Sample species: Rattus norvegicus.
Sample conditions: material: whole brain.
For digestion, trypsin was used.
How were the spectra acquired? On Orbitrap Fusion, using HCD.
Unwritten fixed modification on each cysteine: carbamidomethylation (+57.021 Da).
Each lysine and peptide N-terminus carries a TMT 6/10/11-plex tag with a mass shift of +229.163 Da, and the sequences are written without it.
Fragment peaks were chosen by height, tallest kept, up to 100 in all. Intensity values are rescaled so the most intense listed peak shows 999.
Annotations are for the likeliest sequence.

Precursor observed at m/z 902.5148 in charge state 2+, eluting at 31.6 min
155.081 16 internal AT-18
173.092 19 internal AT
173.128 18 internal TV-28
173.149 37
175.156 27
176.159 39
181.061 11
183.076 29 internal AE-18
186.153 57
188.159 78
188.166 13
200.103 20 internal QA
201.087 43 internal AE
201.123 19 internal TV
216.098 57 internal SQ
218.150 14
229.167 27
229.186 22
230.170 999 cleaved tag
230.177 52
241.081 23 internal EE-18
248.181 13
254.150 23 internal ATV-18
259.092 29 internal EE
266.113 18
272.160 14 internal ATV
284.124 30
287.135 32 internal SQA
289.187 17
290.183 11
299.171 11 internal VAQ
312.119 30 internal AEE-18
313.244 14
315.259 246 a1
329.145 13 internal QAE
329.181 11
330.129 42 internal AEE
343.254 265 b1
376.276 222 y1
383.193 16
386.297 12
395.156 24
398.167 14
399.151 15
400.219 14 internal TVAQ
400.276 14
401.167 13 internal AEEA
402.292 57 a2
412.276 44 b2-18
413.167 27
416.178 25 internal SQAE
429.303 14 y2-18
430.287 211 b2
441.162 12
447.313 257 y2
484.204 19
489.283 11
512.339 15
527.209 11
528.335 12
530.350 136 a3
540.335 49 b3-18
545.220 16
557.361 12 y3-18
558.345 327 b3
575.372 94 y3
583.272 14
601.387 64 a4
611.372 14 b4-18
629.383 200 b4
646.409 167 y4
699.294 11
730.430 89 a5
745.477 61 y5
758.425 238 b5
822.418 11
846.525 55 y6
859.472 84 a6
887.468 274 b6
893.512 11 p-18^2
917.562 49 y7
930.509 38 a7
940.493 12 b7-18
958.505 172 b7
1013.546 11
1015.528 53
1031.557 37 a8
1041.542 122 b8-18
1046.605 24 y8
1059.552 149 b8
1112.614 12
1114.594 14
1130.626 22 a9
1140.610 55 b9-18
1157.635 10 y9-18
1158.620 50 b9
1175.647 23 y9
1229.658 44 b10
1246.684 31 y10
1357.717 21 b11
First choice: LSQAEEATVAQAK
Assignment confidence: almost certain, 99%
Other contenders: none close
Modified residues: only the fixed ones | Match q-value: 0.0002 | From protein: A-kinase anchor protein 5 (Akap5, P24587) | Residues: 350-362 | Organism: Rattus norvegicus | Residues the ladder does not order: none